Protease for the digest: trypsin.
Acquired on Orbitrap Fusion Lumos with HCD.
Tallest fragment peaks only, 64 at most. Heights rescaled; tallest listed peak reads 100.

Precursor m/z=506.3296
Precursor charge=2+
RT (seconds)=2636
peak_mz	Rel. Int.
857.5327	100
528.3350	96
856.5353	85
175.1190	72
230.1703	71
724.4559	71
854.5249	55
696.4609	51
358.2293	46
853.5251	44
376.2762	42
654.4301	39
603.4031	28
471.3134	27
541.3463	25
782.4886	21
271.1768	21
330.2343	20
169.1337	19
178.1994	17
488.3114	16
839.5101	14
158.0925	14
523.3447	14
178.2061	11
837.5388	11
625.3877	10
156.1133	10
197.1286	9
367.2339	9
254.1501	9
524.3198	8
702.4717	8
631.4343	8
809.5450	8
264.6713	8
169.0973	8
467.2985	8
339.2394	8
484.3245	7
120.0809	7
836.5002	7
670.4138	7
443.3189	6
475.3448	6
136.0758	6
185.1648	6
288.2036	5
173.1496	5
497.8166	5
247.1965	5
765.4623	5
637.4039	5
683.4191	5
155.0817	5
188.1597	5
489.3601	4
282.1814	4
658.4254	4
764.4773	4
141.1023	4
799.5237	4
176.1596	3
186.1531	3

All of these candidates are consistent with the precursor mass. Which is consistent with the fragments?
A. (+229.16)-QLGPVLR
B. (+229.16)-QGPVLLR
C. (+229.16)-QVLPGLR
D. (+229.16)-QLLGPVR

Option A, (+229.16)-QLGPVLR. Per candidate, the matched b and y ions number 12 for A, 6 for B, 6 for C and 7 for D.

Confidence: 99%
Fragment matches:
mz,ion
528.3350,b3
175.1190,y1
230.1703,cleaved tag
724.4559,b5
696.4609,a5
358.2293,b1
654.4301,y6
471.3134,b2
541.3463,y5
271.1768,y5++
330.2343,a1
158.0925,y1-NH3
837.5388,b6
625.3877,b4
367.2339,internal LGPV
254.1501,internal GPV
524.3198,y5-NH3
809.5450,a6
467.2985,y4-NH3
484.3245,y4
443.3189,a2
288.2036,y2
497.8166,precursor-NH3++
637.4039,y6-NH3